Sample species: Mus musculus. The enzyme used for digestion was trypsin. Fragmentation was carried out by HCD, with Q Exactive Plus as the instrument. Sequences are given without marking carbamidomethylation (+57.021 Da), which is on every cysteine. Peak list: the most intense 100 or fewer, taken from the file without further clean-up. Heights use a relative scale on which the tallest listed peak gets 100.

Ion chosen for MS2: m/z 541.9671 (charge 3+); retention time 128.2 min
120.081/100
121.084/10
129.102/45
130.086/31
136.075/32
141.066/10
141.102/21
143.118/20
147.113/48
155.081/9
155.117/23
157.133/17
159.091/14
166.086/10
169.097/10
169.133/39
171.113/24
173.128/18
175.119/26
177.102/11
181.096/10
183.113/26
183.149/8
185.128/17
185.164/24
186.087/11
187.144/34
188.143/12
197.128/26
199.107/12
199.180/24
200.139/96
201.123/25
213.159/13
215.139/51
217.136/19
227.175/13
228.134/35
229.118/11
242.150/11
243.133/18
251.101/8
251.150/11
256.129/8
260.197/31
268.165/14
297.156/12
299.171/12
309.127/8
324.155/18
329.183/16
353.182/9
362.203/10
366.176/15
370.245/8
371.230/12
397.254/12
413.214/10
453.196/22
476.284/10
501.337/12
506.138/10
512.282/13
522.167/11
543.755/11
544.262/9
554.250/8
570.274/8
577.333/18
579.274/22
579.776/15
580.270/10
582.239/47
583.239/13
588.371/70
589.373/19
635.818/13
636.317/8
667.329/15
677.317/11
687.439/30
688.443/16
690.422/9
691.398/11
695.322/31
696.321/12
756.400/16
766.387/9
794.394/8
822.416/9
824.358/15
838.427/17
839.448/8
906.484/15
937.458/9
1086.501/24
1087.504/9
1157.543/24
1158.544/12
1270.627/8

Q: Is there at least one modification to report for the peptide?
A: No.

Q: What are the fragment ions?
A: y1 +K (147.113), y2 +L (260.197), y4 +LQ (501.337), y5 +S (588.371), y6 +V (687.439), b2 +EL (243.133), b6 (695.322), b7 +E (824.358), b8 +L (937.458), y1-H2O (129.102), y1-NH3 (130.086), y3-H2O (370.245), y3-NH3 (371.230), b6-H2O (677.317), a2 (215.139), a6 (667.329), internal PPE (324.155), internal SLQ (329.183), internal PPEE (453.196), internal PPEEE (582.239), internal PPEEE isotope (583.239), y5 isotope (589.373), y6 isotope (688.443), b6 isotope (696.321)

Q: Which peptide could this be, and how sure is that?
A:
  ELPPEEELVSLQLK, probability 99%

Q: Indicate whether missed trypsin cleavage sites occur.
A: None were missed.

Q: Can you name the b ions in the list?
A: b2, b6, b7 and b8.

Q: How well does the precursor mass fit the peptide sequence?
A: The theoretical value, m/z 541.9662, yields a relative error of +1.7 ppm.

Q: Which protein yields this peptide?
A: Neuroligin-2 (Nlgn2, Q69ZK9), residues 736 to 749.